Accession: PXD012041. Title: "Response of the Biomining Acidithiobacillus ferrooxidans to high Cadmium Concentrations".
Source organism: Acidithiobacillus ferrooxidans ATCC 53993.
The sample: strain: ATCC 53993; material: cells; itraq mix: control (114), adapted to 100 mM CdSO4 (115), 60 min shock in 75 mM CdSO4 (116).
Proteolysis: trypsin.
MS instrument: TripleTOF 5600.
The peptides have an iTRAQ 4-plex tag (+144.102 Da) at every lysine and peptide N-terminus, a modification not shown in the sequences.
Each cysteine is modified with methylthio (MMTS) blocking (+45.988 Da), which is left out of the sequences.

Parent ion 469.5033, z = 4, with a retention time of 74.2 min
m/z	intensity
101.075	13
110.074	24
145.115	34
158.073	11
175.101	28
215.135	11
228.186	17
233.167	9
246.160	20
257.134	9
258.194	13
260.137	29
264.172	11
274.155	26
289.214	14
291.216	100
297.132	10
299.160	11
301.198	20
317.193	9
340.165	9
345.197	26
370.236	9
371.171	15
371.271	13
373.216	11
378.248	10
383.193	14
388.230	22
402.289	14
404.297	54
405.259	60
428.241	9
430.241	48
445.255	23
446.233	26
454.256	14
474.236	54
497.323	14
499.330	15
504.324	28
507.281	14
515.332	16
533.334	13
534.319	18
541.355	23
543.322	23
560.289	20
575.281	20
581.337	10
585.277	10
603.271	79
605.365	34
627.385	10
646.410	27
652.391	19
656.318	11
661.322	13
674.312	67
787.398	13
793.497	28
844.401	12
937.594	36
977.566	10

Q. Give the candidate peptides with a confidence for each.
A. EAEEALGQANITVNK 0.99

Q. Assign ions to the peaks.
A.
246.160  a1
274.155  b1
291.216  y1
317.193  a2
371.171  int(GQAN)
388.230  y2-17
405.259  y2
446.233  a3
474.236  b3
504.324  y3
575.281  a4
603.271  b4
605.365  y4
674.312  b5
787.398  b6
844.401  b7

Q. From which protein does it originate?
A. Serine hydroxymethyltransferase (glyA, B5ELV3), residues 329 to 343.

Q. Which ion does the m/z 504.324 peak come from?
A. m/z 504.324 is identified as y3, representing the last 3 residues (VNK), charge 1+.